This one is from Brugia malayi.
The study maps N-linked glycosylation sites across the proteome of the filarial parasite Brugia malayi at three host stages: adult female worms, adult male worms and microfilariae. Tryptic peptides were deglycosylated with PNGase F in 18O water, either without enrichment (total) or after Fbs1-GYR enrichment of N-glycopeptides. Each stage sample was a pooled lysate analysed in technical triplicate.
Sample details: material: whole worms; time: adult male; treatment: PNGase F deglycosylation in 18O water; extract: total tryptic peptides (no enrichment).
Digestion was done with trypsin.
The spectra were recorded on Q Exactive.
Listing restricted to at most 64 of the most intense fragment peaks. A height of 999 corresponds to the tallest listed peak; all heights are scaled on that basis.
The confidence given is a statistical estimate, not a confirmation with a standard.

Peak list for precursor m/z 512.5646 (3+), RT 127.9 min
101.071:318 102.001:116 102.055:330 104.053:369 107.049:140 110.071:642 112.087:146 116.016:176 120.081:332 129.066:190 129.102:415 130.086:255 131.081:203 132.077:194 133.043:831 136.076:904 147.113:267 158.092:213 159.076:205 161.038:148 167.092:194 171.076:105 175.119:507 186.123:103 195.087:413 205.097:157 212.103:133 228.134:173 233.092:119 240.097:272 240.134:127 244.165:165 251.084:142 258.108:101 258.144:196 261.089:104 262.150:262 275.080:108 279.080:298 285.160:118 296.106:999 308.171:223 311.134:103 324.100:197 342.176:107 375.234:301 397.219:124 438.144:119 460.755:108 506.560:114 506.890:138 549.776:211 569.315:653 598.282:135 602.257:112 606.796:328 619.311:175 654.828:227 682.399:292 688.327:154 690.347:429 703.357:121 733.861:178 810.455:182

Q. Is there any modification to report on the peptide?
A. Modified: yes (carbamidomethylation on C1 and carbamidomethylation on C4).

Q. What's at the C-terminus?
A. Arginine, written R.

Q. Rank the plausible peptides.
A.
- C[+57.0215]YNC[+57.0215]QQIGHISR (0.99)

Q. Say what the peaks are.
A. y(1) (175.119); y(2) (262.150); y(3) (375.234); y(5) (569.315); y(5)++ (285.160); y(6) (682.399); y(7) (810.455); y(9)++ (549.776); y(10)++ (606.796); y(11)++ (688.327); b(2) (324.100); b(3) (438.144); y(1)-NH3 (158.092); y(7)-NH3++ (397.219); y(8)-H2O++ (460.755); y(10)-NH3++ (598.282); a(1) (133.043); a(2) (296.106); precursor-H2O+++ (506.560); precursor-NH3+++ (506.890); internal-GH-CO (167.092); internal-GH (195.087); internal-NC[+57.0215] (275.080); internal-IGH (308.171); immonium Q (101.071); immonium H (110.071); immonium R-NH3 (112.087); immonium Y (136.076)

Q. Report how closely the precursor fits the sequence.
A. Calculation gives m/z 512.5662, hence an error of -3.2 ppm.